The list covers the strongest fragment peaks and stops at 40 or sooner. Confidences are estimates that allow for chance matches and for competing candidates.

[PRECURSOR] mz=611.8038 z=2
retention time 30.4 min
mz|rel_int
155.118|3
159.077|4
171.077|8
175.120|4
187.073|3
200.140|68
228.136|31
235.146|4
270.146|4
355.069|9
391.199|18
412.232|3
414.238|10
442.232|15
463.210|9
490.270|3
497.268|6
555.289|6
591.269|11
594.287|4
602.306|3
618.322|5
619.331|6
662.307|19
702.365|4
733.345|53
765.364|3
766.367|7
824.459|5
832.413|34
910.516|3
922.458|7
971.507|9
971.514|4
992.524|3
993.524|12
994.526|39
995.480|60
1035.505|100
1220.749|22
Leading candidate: [Carbamidomethyl]-GLYVAAQGAC[Carbamidomethyl]R (more likely than not, 65%)
Observed mass: 1221.593 Da
Annotated peaks: 175.120 = y1, 200.140 = a2, 228.136 = b2, 391.199 = b3, 463.210 = y4, 490.270 = b4, 591.269 = y5, 662.307 = y6, 733.345 = y7, 832.413 = y8, 995.480 = y9

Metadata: Sample source (organism): Homo sapiens. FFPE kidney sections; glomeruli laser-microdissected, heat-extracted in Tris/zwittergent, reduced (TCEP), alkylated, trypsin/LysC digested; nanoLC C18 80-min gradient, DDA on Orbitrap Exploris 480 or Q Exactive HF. Sample details: material: laser-microdissected glomeruli (FFPE kidney biopsy); clinical group: dense deposit disease. Enzyme used for proteolysis: trypsin.